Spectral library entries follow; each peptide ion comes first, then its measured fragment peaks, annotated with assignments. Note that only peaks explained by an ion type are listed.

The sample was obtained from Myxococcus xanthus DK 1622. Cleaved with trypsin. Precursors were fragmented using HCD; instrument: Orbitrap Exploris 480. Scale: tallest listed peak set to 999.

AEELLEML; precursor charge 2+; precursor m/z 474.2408
263.143 887 y2
330.131 993 b3
425.210 290 b4-H2O
443.215 999 b4
556.304 376 b5
685.346 579 b6
ID confidence: 95%

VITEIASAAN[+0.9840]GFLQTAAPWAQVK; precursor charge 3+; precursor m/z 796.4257
284.139 55 int PW
296.198 58 b3-H2O
314.210 80 b3
320.124 57 int N[+0.9840]GF
326.171 57 int ITE-H2O
344.182 163 int ITE
355.174 61 int APW
357.215 46 y3-NH3
364.708 218 y6++
374.241 72 y3
400.227 49 y7++
425.240 133 b4-H2O
443.250 288 b4
445.277 121 y4
457.269 47 int ITEI
483.237 123 int PWAQ
528.337 57 a5
541.288 89 y10-H2O++
556.339 129 b5
582.301 83 int PWAQV
598.329 46 y11-NH3++
627.377 102 b6
631.360 74 y5
696.394 92 b7-H2O
728.410 999 y6
767.431 113 b8-H2O
793.410 54 y15-NH3++
799.447 551 y7
828.425 51 y16-H2O++
838.471 45 b9-H2O
856.480 107 b9
870.483 381 y8
971.532 514 y9
1028.524 101 b11
1081.571 99 y10-H2O
1082.568 150 y10-NH3
1099.589 246 y10
1157.587 55 b12-H2O
1175.594 108 b12
1212.670 106 y11
ID confidence: 95%

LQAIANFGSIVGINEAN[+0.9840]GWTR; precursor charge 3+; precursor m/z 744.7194
270.181 85 int IVG
276.167 123 y2
285.154 45 int GIN
299.172 46 int IAN
313.187 379 b3
384.222 93 int QAIA
426.271 119 b4
497.305 55 b5
519.267 586 y4
594.324 106 b6-NH3
609.307 58 y11++
611.351 147 b6
634.294 699 y5
705.331 734 y6
741.390 70 b7-NH3
758.422 80 b7
834.373 342 y7
884.463 303 b9-H2O
902.468 257 b9
930.414 58 y8-H2O
931.396 103 y8-NH3
948.416 866 y8
997.540 142 b10-H2O
998.542 145 b10-NH3
1015.560 117 b10
1061.513 199 y9
1101.507 186 y10-NH3
1118.525 999 y10
1153.644 73 b12-H2O
1171.638 118 b12
1200.560 61 y11-NH3
1217.597 329 y11
ID confidence: 99%